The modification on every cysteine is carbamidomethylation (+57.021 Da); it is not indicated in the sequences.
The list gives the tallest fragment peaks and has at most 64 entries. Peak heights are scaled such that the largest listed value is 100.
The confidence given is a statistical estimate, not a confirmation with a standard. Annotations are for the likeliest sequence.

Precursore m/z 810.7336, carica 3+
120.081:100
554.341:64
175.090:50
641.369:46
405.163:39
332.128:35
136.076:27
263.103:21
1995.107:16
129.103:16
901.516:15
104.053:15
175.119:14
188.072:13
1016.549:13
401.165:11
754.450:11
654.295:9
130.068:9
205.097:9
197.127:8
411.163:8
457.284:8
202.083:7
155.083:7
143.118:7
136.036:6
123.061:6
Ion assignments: 104.053 [imm M]; 120.081 [imm F]; 175.090 [a2]; 175.119 [y1]; 263.103 [FD internal]; 332.128 [b3]; 457.284 [y4]; 554.341 [y5]; 641.369 [y6]; 754.450 [y7]; 901.516 [y8]; 1016.549 [y9]
Candidate peptides:
1) MAELGIFDFENFDFISPPGKR, good, 90%
Modifications: none; Chemical formula: C113H164N26O32S; Error: +2.6 ppm; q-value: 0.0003

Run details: The sample: material: cell pellet. Proteins were cut into peptides with trypsin. The peptides were measured on Q Exactive.